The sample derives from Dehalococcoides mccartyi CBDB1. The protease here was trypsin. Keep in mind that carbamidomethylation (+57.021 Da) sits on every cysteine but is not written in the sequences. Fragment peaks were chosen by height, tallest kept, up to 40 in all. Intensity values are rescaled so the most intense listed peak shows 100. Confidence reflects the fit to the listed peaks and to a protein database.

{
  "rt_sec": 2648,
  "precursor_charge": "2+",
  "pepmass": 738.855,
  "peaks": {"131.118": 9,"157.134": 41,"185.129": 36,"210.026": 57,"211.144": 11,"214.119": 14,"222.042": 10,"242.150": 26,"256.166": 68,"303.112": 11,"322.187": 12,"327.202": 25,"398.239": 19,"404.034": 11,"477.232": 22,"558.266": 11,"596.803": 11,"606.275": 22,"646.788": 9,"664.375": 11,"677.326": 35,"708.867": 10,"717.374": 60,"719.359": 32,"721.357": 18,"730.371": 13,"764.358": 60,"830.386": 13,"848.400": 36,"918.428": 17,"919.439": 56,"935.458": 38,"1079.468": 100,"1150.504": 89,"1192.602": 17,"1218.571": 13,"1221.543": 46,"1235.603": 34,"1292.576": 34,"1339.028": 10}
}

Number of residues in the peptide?
Number of residues: 14.

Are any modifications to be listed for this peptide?
No reportable modification.

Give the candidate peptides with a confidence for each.
ALAAACAEIENSEK
Match confidence: 99%
Other possibilities: -

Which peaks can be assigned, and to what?
157.134 is a2; 185.129 is b2; 214.119 is internal-AAA; 256.166 is b3; 303.112 is internal-AAC; 327.202 is b4; 398.239 is b5; 477.232 is y4; 558.266 is b6; 606.275 is y5; 646.788 is y12 2+; 719.359 is y6; 830.386 is y7-H2O; 848.400 is y7; 919.439 is y8; 1079.468 is y9; 1150.504 is y10; 1221.543 is y11; 1292.576 is y12

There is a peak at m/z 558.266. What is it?
m/z 558.266, ion b6, the first 6 residues (ALAAAC), charge 1+.

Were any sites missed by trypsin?
The peptide contains none.

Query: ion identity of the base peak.
The ion y9 accounts for m/z 1079.468: the last 9 residues (CAEIENSEK), charge 1+.